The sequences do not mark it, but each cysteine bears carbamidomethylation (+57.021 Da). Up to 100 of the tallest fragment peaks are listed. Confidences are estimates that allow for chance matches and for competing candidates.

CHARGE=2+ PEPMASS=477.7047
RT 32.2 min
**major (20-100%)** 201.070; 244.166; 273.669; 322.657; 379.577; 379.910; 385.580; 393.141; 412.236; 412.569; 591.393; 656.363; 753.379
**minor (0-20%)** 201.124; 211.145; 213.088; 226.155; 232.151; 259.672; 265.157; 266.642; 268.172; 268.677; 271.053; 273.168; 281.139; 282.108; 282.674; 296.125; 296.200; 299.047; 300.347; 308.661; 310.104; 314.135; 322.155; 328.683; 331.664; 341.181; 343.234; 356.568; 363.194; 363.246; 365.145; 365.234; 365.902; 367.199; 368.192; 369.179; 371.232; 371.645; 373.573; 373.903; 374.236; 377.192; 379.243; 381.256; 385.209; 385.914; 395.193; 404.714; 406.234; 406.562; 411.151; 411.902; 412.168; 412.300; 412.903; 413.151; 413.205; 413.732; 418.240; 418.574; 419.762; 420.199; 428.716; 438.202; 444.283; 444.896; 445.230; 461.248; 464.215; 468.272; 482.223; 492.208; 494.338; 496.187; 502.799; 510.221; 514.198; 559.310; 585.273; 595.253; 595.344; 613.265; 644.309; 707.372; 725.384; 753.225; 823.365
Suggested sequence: MS[Phospho]PDTVPK, 99%
PTMs: phosphorylation on S2; Molecular formula: C37H64N9O16PS; Calculated mass: 953.3929 Da; Error: +2.0 ppm; Matched intensity: 28%; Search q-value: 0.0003; Protein: Centrosome-associated protein ALMS1 (ALMS1, Q8TCU4); Position in protein: 463-470; Stretches of unproven order: P7-K8
Peak annotations: 201.070 = b2-H3PO4; 226.155 = y2-H2O; 244.166 = y2; 271.053 = a2; 296.125 = internal-PDT-H2O; 299.047 = b2; 314.135 = internal-PDT; 328.683 = y6 2+; 343.234 = y3; 363.194 = y7-H3PO4 2+; 413.151 = b4-H3PO4; 413.205 = internal-PDTV; 428.716 = precursor-H3PO4 2+; 444.283 = y4; 514.198 = b5-H3PO4; 559.310 = y5; 613.265 = b6-H3PO4; 656.363 = y6; 725.384 = y7-H3PO4; 823.365 = y7

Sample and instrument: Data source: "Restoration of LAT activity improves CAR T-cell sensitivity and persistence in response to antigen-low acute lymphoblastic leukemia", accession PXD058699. The sample analysed here came from Homo sapiens. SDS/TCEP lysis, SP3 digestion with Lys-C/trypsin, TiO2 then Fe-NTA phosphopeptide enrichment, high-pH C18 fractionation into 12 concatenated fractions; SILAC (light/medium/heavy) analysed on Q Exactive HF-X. The sample: strain: Jurkat (CD22BBz CAR clone) co-incubated with NALM6; material: cells; time: 15 min co-incubation; extract: phosphopeptides (TiO2 and Fe-NTA enrichment); fraction: high pH fraction 6. Digestion protease: trypsin. Mass spectrometer: Q Exactive HF-X. Fragmentation method: HCD.